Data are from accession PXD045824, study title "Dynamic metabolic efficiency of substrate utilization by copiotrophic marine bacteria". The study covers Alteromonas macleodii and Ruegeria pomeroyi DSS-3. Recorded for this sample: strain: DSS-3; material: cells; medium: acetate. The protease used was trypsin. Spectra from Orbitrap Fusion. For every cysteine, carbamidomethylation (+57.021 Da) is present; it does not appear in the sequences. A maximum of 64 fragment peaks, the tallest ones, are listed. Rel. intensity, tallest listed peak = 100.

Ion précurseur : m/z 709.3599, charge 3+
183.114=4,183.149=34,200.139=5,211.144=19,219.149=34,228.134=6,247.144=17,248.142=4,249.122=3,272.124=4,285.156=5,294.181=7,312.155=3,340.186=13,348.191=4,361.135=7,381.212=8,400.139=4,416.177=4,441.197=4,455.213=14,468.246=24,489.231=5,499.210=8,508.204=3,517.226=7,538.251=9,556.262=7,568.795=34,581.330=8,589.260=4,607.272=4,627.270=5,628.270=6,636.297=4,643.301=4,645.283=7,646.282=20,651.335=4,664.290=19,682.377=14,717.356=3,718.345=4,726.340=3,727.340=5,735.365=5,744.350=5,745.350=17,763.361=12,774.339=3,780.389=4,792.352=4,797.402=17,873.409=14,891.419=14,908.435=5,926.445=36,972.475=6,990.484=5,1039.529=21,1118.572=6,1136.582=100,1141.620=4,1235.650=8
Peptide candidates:
  VFTGSDGVQVPLEDTISSFK	secure
Modified residues: none
Error: -0.0 ppm
Explained intensity: 83%
Backbone bonds with an ion: 15 of 19
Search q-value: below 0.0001
From protein: ATP synthase subunit beta (atpD, Q5LNP1)
Position in protein: 419-438
Taxon: Ruegeria pomeroyi
Order taken from the database: V1-F2, G4-D6, F19-K20
Ion assignments:
183.114=4 <?>,183.149=34 <internal-PL-CO>,200.139=5 <internal-VQ-CO>,211.144=19 <internal-PL>,219.149=34 <a(2)>,228.134=6 <internal-VQ>,247.144=17 <b(2)>,248.142=4 <?>,249.122=3 <internal-FT>,272.124=4 <internal-DGV>,285.156=5 <internal-GVQ>,294.181=7 <y(2)>,312.155=3 <?>,340.186=13 <internal-PLE>,348.191=4 <b(3)>,361.135=7 <internal-TGSD>,381.212=8 <y(3)>,400.139=4 <?>,416.177=4 <?>,441.197=4 <?>,455.213=14 <y(8)-NH3^2>,468.246=24 <y(4)>,489.231=5 <?>,499.210=8 <?>,508.204=3 <?>,517.226=7 <?>,538.251=9 <?>,556.262=7 <internal-PLEDT>,568.795=34 <y(10)^2>,581.330=8 <y(5)>,589.260=4 <b(6)-H2O>,607.272=4 <b(6)>,627.270=5 <?>,628.270=6 <?>,636.297=4 <a(7)>,643.301=4 <?>,645.283=7 <?>,646.282=20 <b(7)-H2O>,651.335=4 <?>,664.290=19 <b(7)>,682.377=14 <y(6)>,717.356=3 <?>,718.345=4 <?>,726.340=3 <?>,727.340=5 <?>,735.365=5 <a(8)>,744.350=5 <?>,745.350=17 <b(8)-H2O>,763.361=12 <b(8)>,774.339=3 <?>,780.389=4 <?>,792.352=4 <?>,797.402=17 <y(7)>,873.409=14 <b(9)-H2O>,891.419=14 <b(9)>,908.435=5 <y(8)-H2O>,926.445=36 <y(8)>,972.475=6 <b(10)-H2O>,990.484=5 <b(10)>,1039.529=21 <y(9)>,1118.572=6 <y(10)-H2O>,1136.582=100 <y(10)>,1141.620=4 <?>,1235.650=8 <y(11)>